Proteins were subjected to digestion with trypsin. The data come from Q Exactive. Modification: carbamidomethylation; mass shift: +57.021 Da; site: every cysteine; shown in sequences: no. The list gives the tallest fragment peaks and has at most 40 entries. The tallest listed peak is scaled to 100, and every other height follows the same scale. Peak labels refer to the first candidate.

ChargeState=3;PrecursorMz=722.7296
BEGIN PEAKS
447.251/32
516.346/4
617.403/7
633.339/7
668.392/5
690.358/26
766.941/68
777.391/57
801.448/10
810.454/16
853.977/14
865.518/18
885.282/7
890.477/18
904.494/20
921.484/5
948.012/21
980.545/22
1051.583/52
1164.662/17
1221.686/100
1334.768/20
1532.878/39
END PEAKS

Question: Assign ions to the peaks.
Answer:
* 516.346 = y4
* 617.403 = y5
* 766.941 = y14^2
* 801.448 = y15-H2O^2
* 810.454 = y15^2
* 853.977 = y16^2
* 865.518 = y7
* 904.494 = y17^2
* 948.012 = y18^2
* 980.545 = y8
* 1051.583 = y9
* 1164.662 = y10
* 1221.686 = y11
* 1334.768 = y12
* 1532.878 = y14

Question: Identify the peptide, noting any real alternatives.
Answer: ASLSTSSPTLGLADTFTQLKK (very high, 99%)